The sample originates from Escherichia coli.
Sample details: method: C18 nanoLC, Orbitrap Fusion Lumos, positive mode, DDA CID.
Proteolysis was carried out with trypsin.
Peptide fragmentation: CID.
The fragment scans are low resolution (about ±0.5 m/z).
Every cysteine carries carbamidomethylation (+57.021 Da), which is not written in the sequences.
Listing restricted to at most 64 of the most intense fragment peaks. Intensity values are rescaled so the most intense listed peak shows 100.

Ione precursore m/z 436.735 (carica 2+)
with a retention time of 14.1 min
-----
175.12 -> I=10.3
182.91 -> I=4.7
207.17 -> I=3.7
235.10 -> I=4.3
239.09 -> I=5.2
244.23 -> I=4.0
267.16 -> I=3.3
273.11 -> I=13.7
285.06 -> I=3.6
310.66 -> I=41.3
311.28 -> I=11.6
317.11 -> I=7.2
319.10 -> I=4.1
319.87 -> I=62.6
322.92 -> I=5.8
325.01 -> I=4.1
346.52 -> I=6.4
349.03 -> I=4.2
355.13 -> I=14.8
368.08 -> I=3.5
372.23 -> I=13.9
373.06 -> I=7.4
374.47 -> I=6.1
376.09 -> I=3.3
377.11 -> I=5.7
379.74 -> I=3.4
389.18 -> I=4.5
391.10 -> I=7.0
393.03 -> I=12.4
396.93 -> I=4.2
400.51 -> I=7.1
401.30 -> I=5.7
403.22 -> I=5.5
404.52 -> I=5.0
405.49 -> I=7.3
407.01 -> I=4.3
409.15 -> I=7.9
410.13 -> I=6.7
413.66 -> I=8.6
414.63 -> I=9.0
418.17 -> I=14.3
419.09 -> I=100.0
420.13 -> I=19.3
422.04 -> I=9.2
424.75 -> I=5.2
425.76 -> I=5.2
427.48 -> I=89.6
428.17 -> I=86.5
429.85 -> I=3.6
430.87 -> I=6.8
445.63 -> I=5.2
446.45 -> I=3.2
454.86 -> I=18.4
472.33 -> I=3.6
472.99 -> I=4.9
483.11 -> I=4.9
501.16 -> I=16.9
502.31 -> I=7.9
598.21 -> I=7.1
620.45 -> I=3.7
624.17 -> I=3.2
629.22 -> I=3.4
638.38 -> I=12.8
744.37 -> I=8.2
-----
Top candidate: YAHEKPK (prob. 0.95)
Modified residues: none; Chemical formula: C40H61N11O11; Calculated mass: 871.4552 Da; Source protein: Bifunctional glutamine synthetase adenylyltransferase/adenylyl-removing enzyme (glnE, Q8XBM3); Location: 866-872; Precursor neutral mass: 871.455 Da
Annotated peaks:
244.23	y2
638.38	y5
319.87	y5^2
235.10	b2
501.16	b4
629.22	b5
310.66	y5-H2O^2
207.17	a2
372.23	y3 or b3
427.48	precursor-H2O^2